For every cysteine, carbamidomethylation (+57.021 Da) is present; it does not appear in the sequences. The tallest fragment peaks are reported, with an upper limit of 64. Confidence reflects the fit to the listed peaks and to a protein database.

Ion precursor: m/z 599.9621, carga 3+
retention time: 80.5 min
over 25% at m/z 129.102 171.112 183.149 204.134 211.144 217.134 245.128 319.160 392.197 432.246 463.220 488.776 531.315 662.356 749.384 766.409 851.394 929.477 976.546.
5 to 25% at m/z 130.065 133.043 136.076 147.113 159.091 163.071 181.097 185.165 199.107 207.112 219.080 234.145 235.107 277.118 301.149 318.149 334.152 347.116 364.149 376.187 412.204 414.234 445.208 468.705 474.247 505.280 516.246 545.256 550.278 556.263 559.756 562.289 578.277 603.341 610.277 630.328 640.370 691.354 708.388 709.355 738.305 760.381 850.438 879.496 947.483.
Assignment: IPFFWCPTSMVIN[Deamidated]GK (secure)
Modifications: deamidation on N13 | Chemical formula: C85H124N18O21S2 | Theoretical neutral mass: 1796.8630 Da | Mass error: +0.8 ppm | Matched intensity: 64% | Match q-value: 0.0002 | Taxon: Psylliodes chrysocephalus
Fragment ions: 129.10 = y(1)-H2O | 133.04 = imm. C(cam) | 147.11 = y(1) | 159.09 = imm. W | 171.11 = internal PT-CO | 181.10 = internal PT-H2O | 183.15 = a(2) | 199.11 = internal PT | 204.13 = y(2) | 211.14 = b(2) | 217.13 = internal PF-CO | 219.08 = internal SM | 245.13 = internal PF | 301.15 = y(3)-H2O | 318.15 = internal SMV | 319.16 = y(3) | 334.15 = internal FW | 347.12 = internal WC | 392.20 = internal PFF | 414.23 = y(4)-H2O | 432.25 = y(4) | 474.25 = y(9) 2+ | 505.28 = b(4) | 516.25 = internal PTSMV | 531.32 = y(5) | 545.26 = y(10)-H2O 2+ | 578.28 = internal PFFW | 662.36 = y(6) | 691.35 = b(5) | 738.31 = internal PFFWC | 749.38 = y(7) | 850.44 = y(8) | 851.39 = b(6) | 929.48 = y(9)-H2O | 947.48 = y(9)

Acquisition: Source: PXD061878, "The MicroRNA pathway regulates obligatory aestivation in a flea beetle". Sample from Psylliodes chrysocephalus. Experimental condition: material: whole body, adult females (pool of 4). The sample was digested using trypsin. The spectra come from Q Exactive, and fragmentation was by HCD.